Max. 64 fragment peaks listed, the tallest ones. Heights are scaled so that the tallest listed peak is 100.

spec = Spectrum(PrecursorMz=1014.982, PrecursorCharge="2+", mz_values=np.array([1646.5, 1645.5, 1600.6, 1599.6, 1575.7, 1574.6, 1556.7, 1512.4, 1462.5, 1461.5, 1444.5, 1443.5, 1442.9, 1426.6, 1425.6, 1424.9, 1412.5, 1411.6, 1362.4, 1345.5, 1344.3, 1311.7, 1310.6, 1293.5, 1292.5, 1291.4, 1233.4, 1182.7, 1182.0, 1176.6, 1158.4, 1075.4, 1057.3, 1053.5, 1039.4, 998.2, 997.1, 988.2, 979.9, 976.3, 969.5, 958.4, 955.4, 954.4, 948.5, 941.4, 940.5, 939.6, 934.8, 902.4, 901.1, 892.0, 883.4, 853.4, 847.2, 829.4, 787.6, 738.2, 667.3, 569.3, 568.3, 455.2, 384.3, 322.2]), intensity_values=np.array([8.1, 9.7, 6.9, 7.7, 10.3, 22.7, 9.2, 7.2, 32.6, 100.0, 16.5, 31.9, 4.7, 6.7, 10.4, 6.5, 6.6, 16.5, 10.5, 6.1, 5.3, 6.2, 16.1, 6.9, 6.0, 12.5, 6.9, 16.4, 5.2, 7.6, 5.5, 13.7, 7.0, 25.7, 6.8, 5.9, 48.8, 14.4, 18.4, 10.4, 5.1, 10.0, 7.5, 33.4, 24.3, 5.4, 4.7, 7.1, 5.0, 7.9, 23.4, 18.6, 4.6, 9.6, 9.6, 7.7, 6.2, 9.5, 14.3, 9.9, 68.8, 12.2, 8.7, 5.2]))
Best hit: DLGGSSTTQEVTDAVIAHLD
Estimated confidence: almost certain, 99%
Modified residues: none; Monoisotopic mass: 2027.9647 Da; Explained intensity: 75%; Cleavages seen: 13 of 19; Measured neutral mass: 2027.949 Da
Fragment matches:
m/z 1461.5: b15
m/z 568.3: y5
m/z 954.4: y9
m/z 1462.5: b15 13C
m/z 1443.5: b15-H2O
m/z 1053.5: y10
m/z 948.5: b19++ or y19-H2O++
m/z 901.1: y18++
m/z 1574.6: b16
m/z 892.0: b18++ or y18-H2O++
m/z 1411.6: y13
m/z 1444.5: b15-H2O 13C
m/z 1182.7: y11
m/z 1310.6: y12
m/z 667.3: y6
m/z 1075.4: b11
m/z 1291.4: b13
m/z 455.2: y4
m/z 1362.4: b14
m/z 976.3: b10
m/z 1575.7: b16 13C
m/z 958.4: b10-H2O
m/z 569.3: y5 13C
m/z 847.2: b9
m/z 853.4: y8
m/z 738.2: y7
m/z 1556.7: b16-H2O
m/z 384.3: y3
m/z 829.4: b9-H2O
m/z 1599.6: y15
m/z 1176.6: b12
m/z 955.4: y9 13C
m/z 1057.3: b11-H2O
m/z 1293.5: y12-NH3
m/z 1600.6: y15 13C
m/z 1412.5: y13 13C
m/z 1311.7: y12 13C
m/z 1345.5: b14-NH3
m/z 1158.4: b12-H2O

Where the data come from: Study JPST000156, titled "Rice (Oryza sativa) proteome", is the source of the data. Species: Oryza sativa. The sample: material: undifferentiated cultured cells; extract: tryptic digest; fraction: IEF fraction 1. The sample was digested using trypsin. Run on LTQ Orbitrap. Fragment tolerance: 0.5 m/z.